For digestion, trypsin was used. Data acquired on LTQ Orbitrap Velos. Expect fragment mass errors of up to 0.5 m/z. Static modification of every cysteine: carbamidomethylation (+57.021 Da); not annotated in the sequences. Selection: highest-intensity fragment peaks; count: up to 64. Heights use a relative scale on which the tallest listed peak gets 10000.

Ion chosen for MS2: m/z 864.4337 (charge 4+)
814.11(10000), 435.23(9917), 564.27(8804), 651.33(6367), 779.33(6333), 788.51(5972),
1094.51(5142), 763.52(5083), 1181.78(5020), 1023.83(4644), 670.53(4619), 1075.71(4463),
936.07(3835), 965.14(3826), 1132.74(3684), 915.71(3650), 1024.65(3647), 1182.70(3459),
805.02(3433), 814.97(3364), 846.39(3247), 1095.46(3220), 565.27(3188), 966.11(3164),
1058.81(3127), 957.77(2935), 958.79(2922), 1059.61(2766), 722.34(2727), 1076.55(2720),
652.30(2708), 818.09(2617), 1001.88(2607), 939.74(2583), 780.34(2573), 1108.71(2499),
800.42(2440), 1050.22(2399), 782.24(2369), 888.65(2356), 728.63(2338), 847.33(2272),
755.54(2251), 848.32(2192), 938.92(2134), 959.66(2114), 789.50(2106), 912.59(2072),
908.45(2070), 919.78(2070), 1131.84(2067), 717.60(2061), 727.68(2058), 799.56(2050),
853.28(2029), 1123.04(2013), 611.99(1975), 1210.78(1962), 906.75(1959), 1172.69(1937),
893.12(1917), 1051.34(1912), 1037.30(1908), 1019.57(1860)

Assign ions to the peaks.
435.23 y3 | 564.27 y4 | 565.27 y4 M+1 | 651.33 y5 | 652.30 y5 M+1 | 670.53 b12^2+ | 722.34 y6 | 779.33 y7 | 780.34 y7 M+1 | 908.45 y8 | 915.71 y17^2+ | 1037.30 y9 | 1058.81 y20^2+ | 1094.51 y10 | 1095.46 y10 M+1 | 1131.84 b21^2+ | 1181.78 y22^2+

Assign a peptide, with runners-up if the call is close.
1. DIHVLVSELSM(+15.99)VNATPELLALVGEEGASEPYR [high]